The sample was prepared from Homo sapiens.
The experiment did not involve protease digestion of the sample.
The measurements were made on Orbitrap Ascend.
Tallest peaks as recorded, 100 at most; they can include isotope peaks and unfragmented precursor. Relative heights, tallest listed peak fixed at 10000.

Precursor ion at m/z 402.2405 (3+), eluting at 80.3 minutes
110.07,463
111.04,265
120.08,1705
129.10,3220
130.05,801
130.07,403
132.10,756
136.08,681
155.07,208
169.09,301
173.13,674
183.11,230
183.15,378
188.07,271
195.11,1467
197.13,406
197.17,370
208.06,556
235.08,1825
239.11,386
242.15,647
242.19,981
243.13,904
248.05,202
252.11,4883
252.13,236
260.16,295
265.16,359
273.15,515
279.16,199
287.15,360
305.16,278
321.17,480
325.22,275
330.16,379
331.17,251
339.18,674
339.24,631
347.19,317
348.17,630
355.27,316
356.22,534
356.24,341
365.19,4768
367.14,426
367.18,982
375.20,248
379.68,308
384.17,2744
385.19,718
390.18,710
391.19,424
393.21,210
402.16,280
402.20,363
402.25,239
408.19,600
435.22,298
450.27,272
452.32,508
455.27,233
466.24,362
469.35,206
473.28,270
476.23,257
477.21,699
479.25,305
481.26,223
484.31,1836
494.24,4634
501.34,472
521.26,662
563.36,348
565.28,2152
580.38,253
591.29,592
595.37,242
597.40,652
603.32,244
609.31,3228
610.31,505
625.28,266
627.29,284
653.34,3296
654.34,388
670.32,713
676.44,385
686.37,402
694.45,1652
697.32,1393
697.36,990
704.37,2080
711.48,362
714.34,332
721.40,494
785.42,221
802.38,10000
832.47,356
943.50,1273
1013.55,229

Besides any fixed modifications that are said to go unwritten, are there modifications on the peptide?
The answer is no.

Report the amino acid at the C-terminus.
Leucine or isoleucine, symbol L/I.

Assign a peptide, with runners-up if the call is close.
NHIEPLKIQL
Probability correct: 0.99

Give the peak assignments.
110.07: H immonium, 132.10: y1, 235.08: b2-17, 242.15: y2-18, 243.13: y2-17, 252.11: b2, 260.16: y2, 339.24: PLK internal, 347.19: b3-18, 348.17: b3-17, 355.27: LKI internal, 356.22: y3-17, 356.24: y6^2, 365.19: b3, 452.32: PLKI internal, 466.24: a4, 473.28: b8^2, 476.23: b4-18, 477.21: b4-17, 484.31: y4-17, 494.24: b4, 501.34: y4, 580.38: PLKIQ internal, 591.29: b5, 597.40: y5-17, 686.37: b6-18, 694.45: y6-17, 704.37: b6, 711.48: y6, 832.47: b7

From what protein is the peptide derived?
Thymidylate synthase (TYMS, P04818), residues 260 to 269.

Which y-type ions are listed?
y1, y2, y4 and y6.

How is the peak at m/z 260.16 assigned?
m/z 260.16 is assigned as y2, that is, the last 2 residues (QL), charge 1+.